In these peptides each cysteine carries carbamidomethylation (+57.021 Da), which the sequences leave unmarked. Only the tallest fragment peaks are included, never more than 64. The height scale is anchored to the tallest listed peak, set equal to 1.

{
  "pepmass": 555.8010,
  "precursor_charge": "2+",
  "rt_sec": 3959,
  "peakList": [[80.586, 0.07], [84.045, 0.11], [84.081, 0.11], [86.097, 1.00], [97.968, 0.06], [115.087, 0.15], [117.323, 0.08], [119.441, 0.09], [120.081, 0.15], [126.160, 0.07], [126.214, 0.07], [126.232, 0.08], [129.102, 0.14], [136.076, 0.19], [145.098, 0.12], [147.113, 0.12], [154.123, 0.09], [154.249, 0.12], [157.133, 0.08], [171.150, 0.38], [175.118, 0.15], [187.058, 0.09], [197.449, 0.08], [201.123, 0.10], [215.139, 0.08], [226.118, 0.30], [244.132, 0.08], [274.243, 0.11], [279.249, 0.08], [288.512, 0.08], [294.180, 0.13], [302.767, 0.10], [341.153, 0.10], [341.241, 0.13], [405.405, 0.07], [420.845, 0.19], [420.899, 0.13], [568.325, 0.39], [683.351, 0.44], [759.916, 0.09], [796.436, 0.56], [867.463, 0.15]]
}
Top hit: AATALDFVFR
How sure: almost certain, 99%
Intensity explained: 49%
Backbone bonds with an ion: 5 of 9
Observed mass: 1109.587 Da
Stretches of unproven order: A1-T3, F7-F9
Peak labels: 175.118 y1 | 568.325 y4 | 683.351 y5 | 796.436 y6 | 867.463 y7 | 244.132 b3 | 226.118 b3-H2O | 115.087 a2 | 86.097 imm(L/I) | 120.081 imm(F)

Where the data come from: Sampled organism(s): Drosophila melanogaster. The sample: material: flight muscle. The digest was prepared with trypsin. The measurements used Q Exactive HF as the mass spectrometer and HCD for fragmentation.